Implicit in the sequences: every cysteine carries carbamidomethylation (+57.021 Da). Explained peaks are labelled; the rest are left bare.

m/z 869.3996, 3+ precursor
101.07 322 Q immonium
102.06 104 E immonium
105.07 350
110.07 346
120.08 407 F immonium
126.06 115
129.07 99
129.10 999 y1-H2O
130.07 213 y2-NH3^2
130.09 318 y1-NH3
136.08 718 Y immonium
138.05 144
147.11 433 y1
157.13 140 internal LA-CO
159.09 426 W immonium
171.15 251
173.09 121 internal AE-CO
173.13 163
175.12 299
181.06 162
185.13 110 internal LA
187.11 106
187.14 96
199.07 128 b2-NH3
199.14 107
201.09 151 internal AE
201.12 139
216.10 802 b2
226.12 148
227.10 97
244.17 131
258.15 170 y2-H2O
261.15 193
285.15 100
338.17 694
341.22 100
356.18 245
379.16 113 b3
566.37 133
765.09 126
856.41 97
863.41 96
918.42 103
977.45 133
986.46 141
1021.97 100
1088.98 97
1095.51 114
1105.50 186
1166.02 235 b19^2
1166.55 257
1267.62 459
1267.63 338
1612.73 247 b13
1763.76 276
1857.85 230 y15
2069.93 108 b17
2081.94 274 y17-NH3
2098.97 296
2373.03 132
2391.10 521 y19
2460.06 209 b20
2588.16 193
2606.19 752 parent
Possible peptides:
- SQYEQLAEQNRKDAEAWFNEK + a sodium ion in place of a proton (+21.982 Da) (site open) (prob. 40%)
Observed mass: 2605.177 Da

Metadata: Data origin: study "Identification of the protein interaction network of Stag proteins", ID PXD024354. The sample was taken from Homo sapiens. Conditions of this sample: strain: HCT116 RAD21-mAID-mClover OsTIR1; material: chromatin-bound protein immunoprecipitate. Proteins were subjected to digestion with trypsin. MS used: Q Exactive. Fragments with a clear isotope pattern were recalculated as singly charged ions.